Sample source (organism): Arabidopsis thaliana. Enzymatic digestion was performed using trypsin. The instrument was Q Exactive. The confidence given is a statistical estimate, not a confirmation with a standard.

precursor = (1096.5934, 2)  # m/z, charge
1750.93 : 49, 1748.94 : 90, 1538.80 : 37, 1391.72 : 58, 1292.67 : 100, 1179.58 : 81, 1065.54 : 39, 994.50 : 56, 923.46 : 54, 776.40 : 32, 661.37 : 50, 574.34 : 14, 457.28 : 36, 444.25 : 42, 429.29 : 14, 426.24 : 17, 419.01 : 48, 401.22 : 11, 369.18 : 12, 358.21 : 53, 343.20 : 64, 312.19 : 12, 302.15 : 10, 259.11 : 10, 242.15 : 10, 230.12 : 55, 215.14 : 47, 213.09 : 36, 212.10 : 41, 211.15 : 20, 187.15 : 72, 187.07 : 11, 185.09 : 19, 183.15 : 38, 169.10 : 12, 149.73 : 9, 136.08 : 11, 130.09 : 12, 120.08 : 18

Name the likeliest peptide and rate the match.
{"TLQTPLFVINAAFDSWQIK": "secure, 99%"}

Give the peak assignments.
574.34 y4
661.37 y5
776.40 y6
923.46 y7
994.50 y8
1065.54 y9
1179.58 y10
1292.67 y11
1391.72 y12
1538.80 y13
1748.94 y15
215.14 b2
343.20 b3
444.25 b4
130.09 y1-NH3
426.24 b4-H2O
187.15 a2
183.15 internal PL-CO
211.15 internal PL
212.10 internal QT-H2O
230.12 internal QT
242.15 internal LQ
312.19 internal TPL
358.21 internal PLF
457.28 internal PLFV
120.08 imm F

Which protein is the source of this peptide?
Pectin acetylesterase 11 (PAE11, Q9FH82), residues 254 to 272; the same sequence is also encoded elsewhere (other genes: 3).

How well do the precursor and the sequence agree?
Taking 1096.5911 as the calculated m/z, the error equals +2.1 ppm.

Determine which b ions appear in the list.
b2, b3 and b4.